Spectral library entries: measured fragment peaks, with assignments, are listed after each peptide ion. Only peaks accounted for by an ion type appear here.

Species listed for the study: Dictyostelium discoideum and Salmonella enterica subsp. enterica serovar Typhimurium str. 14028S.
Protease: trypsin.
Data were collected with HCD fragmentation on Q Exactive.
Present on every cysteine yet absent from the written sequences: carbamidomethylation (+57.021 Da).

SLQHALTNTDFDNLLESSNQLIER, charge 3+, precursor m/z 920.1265
102.055 6 "imm(E)"
110.071 7 "imm(H)"
120.080 39 "imm(F)"
173.128 5 "a(2)+"
175.118 35 "y(1)+"
201.123 6 "b(2)+"
215.138 7 "LT internal"
216.097 8 "TN internal"
227.173 5 "LL internal"
230.076 5 "DN internal"
243.133 6 "LE internal"
263.101 6 "DF internal"
304.161 30 "y(2)+"
377.143 7 "FDN internal"
378.128 5 "DFD internal"
417.243 21 "y(3)+"
466.237 8 "b(4)+"
530.327 9 "y(4)+"
537.271 19 "b(5)+"
541.264 10 "b(10)++"
650.358 30 "b(6)+"
663.306 8 "b(12)-H2O++"
663.799 5 "b(12)-NH3++"
672.315 7 "b(12)++"
720.327 6 "b(13)-H2O++"
720.822 10 "b(13)-NH3++"
751.401 7 "b(7)+"
772.422 10 "y(6)+"
776.870 5 "b(14)-H2O++"
777.363 6 "b(14)-NH3++"
785.880 38 "b(14)++"
859.459 41 "y(7)+"
946.490 84 "y(8)+"
1057.517 10 "y(9)-H2O+"
1058.507 10 "y(9)-NH3+"
1064.506 6 "b(10)-NH3+"
1075.534 100 "y(9)+"
1081.511 21 "b(10)+"
1188.617 65 "y(10)+"
1301.687 6 "y(11)+"
Probability: 99%

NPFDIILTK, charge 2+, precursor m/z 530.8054
120.081 100 "imm(F)"
129.102 70 "y(1)-H2O+"
130.086 24 "y(1)-NH3+"
147.112 75 "y(1)+"
184.107 24 "a(2)+"
195.076 20 "b(2)-NH3+"
199.180 39 "II-CO internal"
215.137 17 "LT internal"
227.174 18 "II internal"
248.160 84 "y(2)+"
342.145 18 "b(3)-NH3+"
342.200 22 "DII internal"
360.154 16 "PFD internal"
361.243 54 "y(3)+"
473.781 63 "y(8)++"
474.332 23 "y(4)+"
587.407 24 "y(5)+"
702.440 98 "y(6)+"
849.500 61 "y(7)+"
Probability: 99%

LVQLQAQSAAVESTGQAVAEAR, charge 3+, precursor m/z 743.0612
101.071 29 "imm(Q)"
102.055 10 "imm(E)"
143.117 16 "AV-CO internal"
159.076 8 "SA internal"
171.112 12 "AV internal"
175.118 26 "y(1)+"
185.164 36 "a(2)+"
186.086 8 "GQ internal"
189.086 7 "ST internal"
200.102 8 "QA internal"
201.122 10 "VE-CO internal"
213.159 27 "b(2)+"
228.133 8 "VQ internal"
229.116 18 "VE internal"
230.112 9 "SAA internal"
242.149 17 "QL internal"
246.155 53 "y(2)+"
269.124 8 "AQS-H2O internal"
287.133 11 "AQS internal"
328.161 7 "QAQ internal"
329.180 7 "SAAV internal"
341.217 56 "b(3)+"
358.170 7 "y(3)-NH3+"
363.698 7 "y(7)-H2O++"
370.207 12 "QLQ internal"
375.197 22 "y(3)+"
429.205 7 "y(4)-NH3+"
441.245 8 "QLQA internal"
446.234 58 "y(4)+"
454.300 15 "b(4)+"
528.275 9 "y(5)-NH3+"
545.302 54 "y(5)+"
582.360 17 "b(5)+"
616.338 58 "y(6)+"
653.400 14 "b(6)+"
727.368 10 "y(7)-NH3+"
784.390 9 "y(8)-NH3+"
801.417 100 "y(8)+"
850.471 9 "b(8)-H2O+"
868.483 10 "b(8)+"
902.464 40 "y(9)+"
921.508 7 "b(9)-H2O+"
939.524 13 "b(9)+"
972.476 7 "y(10)-NH3+"
989.495 70 "y(10)+"
1010.556 29 "b(10)+"
1100.528 12 "y(11)-H2O+"
1118.536 53 "y(11)+"
1217.610 15 "y(12)+"
1288.643 8 "y(13)+"
Probability: 99%